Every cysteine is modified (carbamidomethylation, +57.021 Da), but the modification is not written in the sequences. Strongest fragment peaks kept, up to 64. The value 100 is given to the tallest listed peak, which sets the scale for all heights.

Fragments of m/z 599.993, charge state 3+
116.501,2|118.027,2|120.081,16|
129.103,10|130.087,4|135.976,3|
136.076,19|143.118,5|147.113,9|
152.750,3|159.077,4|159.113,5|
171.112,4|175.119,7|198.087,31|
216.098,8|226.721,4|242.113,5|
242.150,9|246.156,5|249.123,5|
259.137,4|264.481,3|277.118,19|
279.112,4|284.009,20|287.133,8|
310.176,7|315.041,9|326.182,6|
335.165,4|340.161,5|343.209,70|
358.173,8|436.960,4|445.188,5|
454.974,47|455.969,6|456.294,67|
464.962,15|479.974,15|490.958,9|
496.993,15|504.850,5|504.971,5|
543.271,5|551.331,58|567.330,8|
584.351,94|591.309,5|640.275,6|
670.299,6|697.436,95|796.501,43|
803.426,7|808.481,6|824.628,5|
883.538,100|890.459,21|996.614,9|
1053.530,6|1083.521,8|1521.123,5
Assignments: {"b2": 159.077, "y1": 175.119, "internal LQ": 242.150, "y2": 246.156, "y3-NH3": 326.182, "y3": 343.209, "y4": 456.294, "y5-NH3": 567.330, "y5": 584.351, "b7-H2O": 670.299, "y6": 697.436, "y7": 796.501, "y8": 883.538, "y9": 996.614, "b11-H2O": 1083.521}
Proposed peptides: {"SAAALCNNLSVLQLPAR": 0.99}
Modifications: only the fixed ones
Calculated mass: 1796.9567 Da
Intensity explained: 53%
Bonds covered: 10 of 16
Protein match: WD repeat-containing protein 54 (WDR54, Q9H977)
Species: Homo sapiens

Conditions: The origin of the sample is Homo sapiens. How were the ions fragmented? By HCD.